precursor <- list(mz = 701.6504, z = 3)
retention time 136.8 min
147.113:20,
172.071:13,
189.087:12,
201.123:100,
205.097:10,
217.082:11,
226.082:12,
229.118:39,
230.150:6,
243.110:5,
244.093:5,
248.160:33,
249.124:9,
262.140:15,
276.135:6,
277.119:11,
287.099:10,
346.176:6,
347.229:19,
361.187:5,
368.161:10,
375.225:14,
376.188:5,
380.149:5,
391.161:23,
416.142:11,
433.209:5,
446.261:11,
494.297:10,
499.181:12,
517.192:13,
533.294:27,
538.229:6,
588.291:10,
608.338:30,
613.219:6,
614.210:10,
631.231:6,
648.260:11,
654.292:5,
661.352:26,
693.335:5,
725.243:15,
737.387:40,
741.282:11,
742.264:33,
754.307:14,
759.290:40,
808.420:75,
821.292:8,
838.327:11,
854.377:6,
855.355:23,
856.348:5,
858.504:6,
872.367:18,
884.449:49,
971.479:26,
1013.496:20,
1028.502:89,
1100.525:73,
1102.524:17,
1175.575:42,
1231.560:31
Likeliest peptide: NGDETNQLMSEFENFVTK
Confidence: confident
Not ruled out: -
Modified residues: none
Formula: C89H135N23O34S
Calculated monoisotopic mass: 2101.9262 Da
Precursor error: +1.5 ppm
Share of listed intensity explained: 58%
Bonds covered: 16 of 17
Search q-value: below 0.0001
From protein: Uncharacterized protein (B9G79_05855, A0A1Z3N6P9)
Position in protein: 306-323
Species: Bdellovibrio bacteriovorus
Peak labels: 147.113: y1, 172.071: b2, 189.087: int. SE-CO, 201.123: int. VT, 217.082: int. SE, 226.082: int. EN-H2O, 230.150: y2-H2O, 243.110: int. NQ, 244.093: int. EN, 248.160: y2, 249.124: int. EF-CO, 277.119: int. EF, 287.099: b3, 347.229: y3, 361.187: int. NFV, 391.161: int. FEN, 416.142: b4, 494.297: y4, 499.181: b5-H2O, 517.192: b5, 538.229: int. FENF, 608.338: y5, 613.219: b6-H2O, 614.210: b6-NH3, 631.231: b6, 737.387: y6, 741.282: b7-H2O, 742.264: b7-NH3, 759.290: b7, 855.355: b8-NH3, 872.367: b8, 884.449: y7, 1013.496: y8, 1100.525: y9, 1231.560: y10

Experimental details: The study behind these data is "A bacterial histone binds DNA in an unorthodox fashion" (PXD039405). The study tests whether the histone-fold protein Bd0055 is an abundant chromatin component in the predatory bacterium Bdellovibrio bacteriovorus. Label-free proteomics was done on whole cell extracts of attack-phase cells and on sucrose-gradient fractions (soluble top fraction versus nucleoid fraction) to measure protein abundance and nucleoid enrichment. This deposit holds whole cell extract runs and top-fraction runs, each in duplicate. Digested with trypsin. Fragmentation was done with HCD.